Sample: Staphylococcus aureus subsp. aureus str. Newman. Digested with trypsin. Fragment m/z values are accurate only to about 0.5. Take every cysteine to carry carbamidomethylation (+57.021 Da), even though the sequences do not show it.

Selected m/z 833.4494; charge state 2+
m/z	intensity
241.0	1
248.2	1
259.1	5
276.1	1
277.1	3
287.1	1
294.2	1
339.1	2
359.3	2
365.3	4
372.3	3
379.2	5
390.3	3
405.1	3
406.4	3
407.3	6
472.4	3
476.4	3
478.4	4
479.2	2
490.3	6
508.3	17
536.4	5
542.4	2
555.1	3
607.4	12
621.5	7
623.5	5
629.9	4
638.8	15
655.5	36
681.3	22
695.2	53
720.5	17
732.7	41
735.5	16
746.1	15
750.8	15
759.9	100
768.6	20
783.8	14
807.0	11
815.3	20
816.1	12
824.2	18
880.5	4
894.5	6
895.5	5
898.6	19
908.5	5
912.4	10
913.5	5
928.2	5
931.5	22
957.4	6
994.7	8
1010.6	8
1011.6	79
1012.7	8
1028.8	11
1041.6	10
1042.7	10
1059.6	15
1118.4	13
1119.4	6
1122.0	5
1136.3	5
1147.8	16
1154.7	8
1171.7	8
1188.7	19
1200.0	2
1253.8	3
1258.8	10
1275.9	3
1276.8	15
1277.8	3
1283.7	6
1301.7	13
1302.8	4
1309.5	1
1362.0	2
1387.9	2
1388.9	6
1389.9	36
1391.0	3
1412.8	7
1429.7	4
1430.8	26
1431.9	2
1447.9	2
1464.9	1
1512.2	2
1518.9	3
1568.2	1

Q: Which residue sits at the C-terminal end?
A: Glutamate, i.e. E.

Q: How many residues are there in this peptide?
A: Number of residues: 13.

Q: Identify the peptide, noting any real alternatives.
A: VK(+8.01)EIEQYIK(+8.01)ELEE
Chance of being right: 99%
Could also be: -

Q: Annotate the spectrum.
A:
ion	m/z
y2	277.1
y3	390.3
y5	655.5
y6	768.6
y7	931.5
y8	1059.6
y9	1188.7
y10	1301.7
y11	1430.8
b3	365.3
b4	478.4
b5	607.4
b6	735.5
b7	898.6
b8	1011.6
b9	1147.8
b10	1276.8
b11	1389.9
b12	1518.9
b12^2+	759.9
y3-H2O	372.3
y8-H2O	1041.6
y8-NH3	1042.7
y9-NH3	1171.7
y10-H2O	1283.7
y11-H2O	1412.8
b7-H2O	880.5
b8-NH3	994.7
b10-H2O	1258.8
b8 isotope	1012.7
b10 isotope	1277.8
y10 isotope	1302.8
b11 isotope	1391.0
y11 isotope	1431.9

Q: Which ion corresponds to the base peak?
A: m/z: 759.9 | Ion: b12^2+ | Description: the first 12 residues (VKEIEQYIKELE), charge 2+

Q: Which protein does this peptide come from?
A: Uncharacterized protein (NWMN_0229, A0A0H3K5X4), residues 151 to 163.